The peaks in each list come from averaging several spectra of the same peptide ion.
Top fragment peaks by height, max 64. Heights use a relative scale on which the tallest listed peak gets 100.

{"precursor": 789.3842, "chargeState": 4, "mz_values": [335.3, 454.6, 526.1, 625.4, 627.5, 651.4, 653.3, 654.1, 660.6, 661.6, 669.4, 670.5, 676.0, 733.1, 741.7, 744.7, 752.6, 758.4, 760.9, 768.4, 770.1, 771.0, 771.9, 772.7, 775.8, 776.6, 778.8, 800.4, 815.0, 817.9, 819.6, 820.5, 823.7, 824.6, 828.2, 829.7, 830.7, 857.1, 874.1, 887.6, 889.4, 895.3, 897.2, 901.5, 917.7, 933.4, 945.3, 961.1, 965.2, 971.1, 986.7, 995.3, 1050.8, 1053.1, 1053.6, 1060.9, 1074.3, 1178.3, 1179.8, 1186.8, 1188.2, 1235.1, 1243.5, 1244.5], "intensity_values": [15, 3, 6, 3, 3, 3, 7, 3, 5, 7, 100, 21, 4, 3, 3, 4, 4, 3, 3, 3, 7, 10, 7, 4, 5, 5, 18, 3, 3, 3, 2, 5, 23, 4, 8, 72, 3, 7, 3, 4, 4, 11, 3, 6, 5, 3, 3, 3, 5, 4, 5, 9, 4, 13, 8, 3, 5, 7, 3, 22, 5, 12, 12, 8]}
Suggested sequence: LLNLDGTCADSYSFVFSRDPNGLPPEAQK
ID confidence: highly likely, 90%
Taxon: Homo sapiens
Residues the ladder does not order: L1-F14, F16-R18, P20-G22, P24-K29
Annotation: y6^2+ = 335.3, y6-H2O = 651.4, y6 = 669.4, y6 isotope = 670.5, y14^2+ = 778.8, b15^2+ = 800.4, y15^2+ = 828.2, y25-H2O^3+ = 895.3, b18^2+ = 995.3, b19^2+ = 1053.1, b22^2+ = 1186.8, b23^2+ = 1243.5

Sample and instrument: organism=Homo sapiens. Ions fragmented via CID. Low-resolution MS/MS; allow 0.5 m/z on fragment masses.